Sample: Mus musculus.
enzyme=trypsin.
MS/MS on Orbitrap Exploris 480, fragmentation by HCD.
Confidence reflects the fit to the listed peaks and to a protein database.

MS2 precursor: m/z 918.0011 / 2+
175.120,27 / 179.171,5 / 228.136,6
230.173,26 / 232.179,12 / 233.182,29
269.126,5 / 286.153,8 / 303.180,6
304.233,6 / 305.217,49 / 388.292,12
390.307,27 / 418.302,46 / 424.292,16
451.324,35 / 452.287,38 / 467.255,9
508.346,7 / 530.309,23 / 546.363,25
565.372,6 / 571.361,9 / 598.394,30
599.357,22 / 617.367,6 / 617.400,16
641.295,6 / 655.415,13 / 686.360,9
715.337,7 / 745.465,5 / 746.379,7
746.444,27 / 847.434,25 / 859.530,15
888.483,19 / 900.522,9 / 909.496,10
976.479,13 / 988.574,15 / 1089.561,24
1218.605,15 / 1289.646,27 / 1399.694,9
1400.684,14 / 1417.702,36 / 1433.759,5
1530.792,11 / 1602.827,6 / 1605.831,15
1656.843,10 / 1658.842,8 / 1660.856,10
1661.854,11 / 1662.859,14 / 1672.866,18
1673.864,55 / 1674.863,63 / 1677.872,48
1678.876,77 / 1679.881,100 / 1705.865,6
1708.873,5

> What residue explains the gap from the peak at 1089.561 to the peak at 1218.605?
They sit 129.044 apart, and that matches glutamate (E) (residue mass 129.043).

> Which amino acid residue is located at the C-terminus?
That is arginine (R).

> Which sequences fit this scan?
#1 [TMTpro]-LQAELETSEQVQR (0.99)

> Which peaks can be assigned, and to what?
cleaved tag: 305.217
b1: 418.302
y12: 1417.702
a1: 390.307
b4: 746.444
y1: 175.120
y11: 1289.646
y7: 847.434
b2: 546.363
y9: 1089.561
y4: 530.309
b3: 617.400
b6: 988.574
y10: 1218.605
b5: 859.530
y12-17: 1400.684
y8: 976.479
precursor-17^2: 909.496
y12-18: 1399.694
y2-17: 286.153
y6: 746.379
y2: 303.180
b10: 1433.759

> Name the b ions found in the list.
b1, b2, b3, b4, b5, b6 and b10.

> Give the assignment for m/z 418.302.
That's b1 at m/z 418.302, in other words the first residue (L), charge 1+.

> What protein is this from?
Rab GTPase-binding effector protein 2 (Rabep2, Q91WG2), residues 499 to 511.